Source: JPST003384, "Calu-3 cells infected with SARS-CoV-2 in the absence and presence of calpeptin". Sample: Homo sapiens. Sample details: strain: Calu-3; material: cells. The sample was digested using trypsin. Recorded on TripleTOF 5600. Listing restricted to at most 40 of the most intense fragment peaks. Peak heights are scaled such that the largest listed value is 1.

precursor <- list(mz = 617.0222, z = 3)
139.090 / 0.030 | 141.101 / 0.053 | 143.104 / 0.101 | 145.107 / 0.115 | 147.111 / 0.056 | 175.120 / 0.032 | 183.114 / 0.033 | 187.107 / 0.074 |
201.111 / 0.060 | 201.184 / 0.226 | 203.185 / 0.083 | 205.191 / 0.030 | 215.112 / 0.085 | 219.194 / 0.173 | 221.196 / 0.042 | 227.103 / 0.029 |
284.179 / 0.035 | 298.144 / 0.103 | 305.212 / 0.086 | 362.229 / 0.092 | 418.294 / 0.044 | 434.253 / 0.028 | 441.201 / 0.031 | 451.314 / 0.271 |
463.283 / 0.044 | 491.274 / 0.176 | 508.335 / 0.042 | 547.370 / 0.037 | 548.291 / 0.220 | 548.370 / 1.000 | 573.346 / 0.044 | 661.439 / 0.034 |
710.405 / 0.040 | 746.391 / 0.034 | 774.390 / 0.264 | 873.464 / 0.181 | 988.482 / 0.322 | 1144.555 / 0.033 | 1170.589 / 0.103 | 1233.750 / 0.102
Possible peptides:
#1 [iTRAQ8plex]-GEGPEVDVTLPK[iTRAQ8plex], probability 0.99
Modifications: an iTRAQ 8-plex tag on the N-terminus and an iTRAQ 8-plex tag on K12
Matched intensity: 62%
Cleavages seen: 9 of 11
Protein: Neuroblast differentiation-associated protein AHNAK (AHNAK, Q09666)
Protein positions: 3617-3628
Order not fixed by the main ion series: P4-E5, V8-T9
Fragment annotation:
- int. PE, 227.103
- intact tag, 305.212
- b1, 362.229
- y1, 451.314
- a2, 463.283
- b2, 491.274
- b3, 548.291
- y2, 548.370
- y3, 661.439
- a5, 746.391
- b5, 774.390
- b6, 873.464
- b7, 988.482
- b9-H2O, 1170.589